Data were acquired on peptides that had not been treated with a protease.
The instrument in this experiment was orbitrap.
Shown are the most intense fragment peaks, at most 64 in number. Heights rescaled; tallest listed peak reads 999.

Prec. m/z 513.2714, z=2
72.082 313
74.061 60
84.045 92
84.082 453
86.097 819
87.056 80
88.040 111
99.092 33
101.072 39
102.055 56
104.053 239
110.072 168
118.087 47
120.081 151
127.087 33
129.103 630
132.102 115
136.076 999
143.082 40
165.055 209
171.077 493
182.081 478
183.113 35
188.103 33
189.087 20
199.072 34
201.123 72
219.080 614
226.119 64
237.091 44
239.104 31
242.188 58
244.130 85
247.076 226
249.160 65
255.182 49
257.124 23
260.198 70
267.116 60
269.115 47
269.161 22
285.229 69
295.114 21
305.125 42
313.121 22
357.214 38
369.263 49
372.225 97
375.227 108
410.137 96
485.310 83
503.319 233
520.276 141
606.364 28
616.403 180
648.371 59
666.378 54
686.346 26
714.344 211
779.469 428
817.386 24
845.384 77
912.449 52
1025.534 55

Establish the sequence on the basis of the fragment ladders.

Given a precursor m/z of 513.2714 and a charge of 2+, the neutral mass equals 1024.528 Da.

y series, read from the C-terminus, beginning at water plus a proton (19.018):
y1 132.102: +113.084 = L/I
y2 260.198: +128.096 = K
y3 375.227: +115.029 = D
y4 503.319: +128.092 = K
y5 616.403: +113.084 = L/I
y6 779.469: +163.066 = Y
From the last y ion up to MH+: 246.07 = a gap that fits D + M (order open)

Stepping through the b ions from the N-terminus, beginning from a proton (1.007):
b2 247.076: +246.069 = a gap that fits D + M (order open)
b3 410.137: +163.061 = Y

Putting the steps together: [gap 246.069]YLKDKL. This is not a full sequence. Each L may be isoleucine.

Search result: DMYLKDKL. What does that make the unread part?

246.069: DM, 246.067 by calculation
The whole peptide comes to 1024.526 Da, against 1024.528 measured.

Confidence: 99%
Matched peaks: 84.082 K-NH3 immonium, 86.097 L/I immonium, 88.040 a1, 104.053 M immonium, 132.102 y1, 136.076 Y immonium, 219.080 a2, 242.188 y2-H2O, 244.130 internal KD, 247.076 b2, 260.198 y2, 267.116 internal MY-CO, 295.114 internal MY, 357.214 y3-H2O, 372.225 internal KDK, 375.227 y3, 410.137 b3, 485.310 y4-H2O, 503.319 y4, 520.276 internal YLKD, 616.403 y5, 779.469 y6, 1025.534 p